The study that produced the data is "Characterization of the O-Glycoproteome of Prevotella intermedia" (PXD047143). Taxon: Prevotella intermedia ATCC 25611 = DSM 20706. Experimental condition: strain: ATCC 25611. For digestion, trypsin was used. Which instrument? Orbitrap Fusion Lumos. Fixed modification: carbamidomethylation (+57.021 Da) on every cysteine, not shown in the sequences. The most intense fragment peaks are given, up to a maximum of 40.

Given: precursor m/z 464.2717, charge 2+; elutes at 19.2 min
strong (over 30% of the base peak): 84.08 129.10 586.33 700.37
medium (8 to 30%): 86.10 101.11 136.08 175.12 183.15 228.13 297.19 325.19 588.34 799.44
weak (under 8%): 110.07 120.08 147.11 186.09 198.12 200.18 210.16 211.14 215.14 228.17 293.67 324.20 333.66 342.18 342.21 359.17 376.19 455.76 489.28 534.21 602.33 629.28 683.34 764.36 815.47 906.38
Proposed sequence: KVNPISNR
ID confidence: 99%
PTMs: none
Chemical formula: C39H70N14O12
Theoretical neutral mass: 926.5298 Da
Precursor mass error: -1.0 ppm
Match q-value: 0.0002
Observed mass: 926.529 Da
Cleavage: one end was not made by the enzyme
Order not fixed by the main ion series: S6-N7
Assigned peaks:
y1 175.12
y3 376.19
y4 489.28
y5 586.33
y5 2+ 293.67
y6 700.37
y7 799.44
b2 228.17
b3 342.21
y3-NH3 359.17
y6-NH3 683.34
y6-NH3 2+ 342.18
b2-H2O 210.16
b2-NH3 211.14
b3-H2O 324.20
b3-NH3 325.19
a1 101.11
a2 200.18
precursor-NH3 2+ 455.76
immonium K-NH3 84.08
immonium L/I 86.10